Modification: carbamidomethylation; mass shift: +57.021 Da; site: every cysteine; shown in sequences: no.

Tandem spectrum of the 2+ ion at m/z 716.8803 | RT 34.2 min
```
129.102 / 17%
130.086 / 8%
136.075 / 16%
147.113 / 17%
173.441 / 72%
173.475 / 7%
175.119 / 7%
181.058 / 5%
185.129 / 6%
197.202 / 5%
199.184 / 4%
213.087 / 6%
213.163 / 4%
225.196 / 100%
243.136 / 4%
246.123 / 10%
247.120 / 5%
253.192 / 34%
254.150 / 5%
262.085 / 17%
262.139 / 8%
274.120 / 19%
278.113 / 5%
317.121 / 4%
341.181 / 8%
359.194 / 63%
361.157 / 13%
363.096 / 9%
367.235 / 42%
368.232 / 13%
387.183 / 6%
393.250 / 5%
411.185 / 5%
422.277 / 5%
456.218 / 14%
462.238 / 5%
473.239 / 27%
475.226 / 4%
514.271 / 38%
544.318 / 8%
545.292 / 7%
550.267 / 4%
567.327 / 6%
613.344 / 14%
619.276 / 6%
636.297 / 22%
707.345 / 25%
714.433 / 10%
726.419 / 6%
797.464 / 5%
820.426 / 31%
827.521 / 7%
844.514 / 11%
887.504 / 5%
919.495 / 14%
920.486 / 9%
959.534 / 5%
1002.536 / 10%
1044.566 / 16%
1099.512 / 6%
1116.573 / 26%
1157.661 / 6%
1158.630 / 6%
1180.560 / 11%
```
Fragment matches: 147.113 y1 | 262.139 y2 | 359.194 y3 | 473.239 y4 | 636.297 y5 | 707.345 y6 | 820.426 y7 | 919.495 y8 | 1180.560 y10 | 253.192 b2 | 367.235 b3 | 514.271 b4 | 613.344 b5 | 726.419 b6 | 797.464 b7 | 129.102 y1-H2O | 130.086 y1-NH3 | 341.181 y3-H2O | 619.276 y5-NH3 | 1116.573 y10-CH4SO | 225.196 a2 | 185.129 internal LA | 213.087 internal PD | 262.085 internal NM(+15.99) | 278.113 internal YN | 361.157 internal NM(+15.99)V | 462.238 internal LAYN | 136.075 immonium Y
Likeliest peptide: (+26.02)-LLNM(+15.99)VLAYNPDK (0.90)
Modifications: an acetaldehyde adduct on the N-terminus and oxidation on M4; Precursor error: +2.0 ppm; Intensity explained: 64%; Organism: Fusobacterium nucleatum

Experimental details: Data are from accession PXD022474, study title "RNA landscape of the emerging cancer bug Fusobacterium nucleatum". Sample origin: Fusobacterium nucleatum subsp. nucleatum ATCC 23726. Sample conditions: strain: ATCC 23726. The proteins underwent trypsin digestion. Tandem mass spectra were obtained on Orbitrap Fusion by means of HCD fragmentation.